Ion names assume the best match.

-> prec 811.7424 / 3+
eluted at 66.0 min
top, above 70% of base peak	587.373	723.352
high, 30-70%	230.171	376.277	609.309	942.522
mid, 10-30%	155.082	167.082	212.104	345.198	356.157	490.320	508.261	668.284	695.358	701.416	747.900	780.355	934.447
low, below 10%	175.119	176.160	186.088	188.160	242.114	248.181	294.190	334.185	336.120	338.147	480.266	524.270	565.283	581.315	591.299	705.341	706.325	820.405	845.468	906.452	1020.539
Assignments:
587.373 → y3
723.352 → b4
230.171 → cleaved tag
609.309 → b3
376.277 → y1
942.522 → y7
212.104 → internal-NP
934.447 → b6
508.261 → b2
345.198 → b1
695.358 → a4
155.082 → internal-PG
356.157 → internal-PGSN
490.320 → y2
701.416 → y4
820.405 → b5
480.266 → a2
845.468 → y6
242.114 → internal-PGS
581.315 → a3
591.299 → b3-H2O
294.190 → y3++
906.452 → a6
706.325 → b4-NH3
186.088 → internal-GQ
705.341 → b4-H2O
Possible sequences:
1) (tmt)-DYTNPNLSGQGDPGSNPNK(tmt) (prob. 0.99)
Mods: a TMT 6/10/11-plex tag on the N-terminus and a TMT 6/10/11-plex tag on K19; Monoisotopic mass: 2432.1974 Da; Matched intensity: 83%; From protein: Heterogeneous nuclear ribonucleoprotein L (Hnrnpl, Q8R081); Protein positions: 281-299; Taxon: Mus musculus; Termini: one end was not made by the enzyme

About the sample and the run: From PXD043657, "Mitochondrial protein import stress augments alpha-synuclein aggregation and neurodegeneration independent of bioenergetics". Species: Mus musculus. Sample conditions: material: spinal cord, Triton X-100 insoluble fraction; extract: 0.5% Triton X-100 insoluble fraction. Peptides were generated by digestion with trypsin. The instrument in this experiment was Orbitrap Fusion Lumos.